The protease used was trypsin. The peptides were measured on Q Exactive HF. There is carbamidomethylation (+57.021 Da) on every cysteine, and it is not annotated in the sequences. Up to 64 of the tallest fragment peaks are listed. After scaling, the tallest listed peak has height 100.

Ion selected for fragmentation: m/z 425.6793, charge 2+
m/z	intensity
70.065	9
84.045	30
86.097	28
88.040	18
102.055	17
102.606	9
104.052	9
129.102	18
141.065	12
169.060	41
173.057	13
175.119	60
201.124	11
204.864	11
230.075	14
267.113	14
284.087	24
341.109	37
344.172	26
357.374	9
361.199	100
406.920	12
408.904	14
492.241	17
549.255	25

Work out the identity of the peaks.
84.05 imm E-H2O, 88.04 imm D, 102.06 a1+, 104.05 imm M, 169.06 b2-H2O+, 173.06 GD internal, 175.12 y1+, 230.08 GDG internal, 284.09 b3-H2O+, 341.11 b4-H2O+, 344.17 y2-NH3+, 361.20 y2+, 492.24 y3+, 549.26 y4+

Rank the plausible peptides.
EGDGMWR [very strong, 98%]

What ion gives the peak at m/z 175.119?
m/z 175.119 corresponds to y1+, i.e. the last residue (R), charge 1+.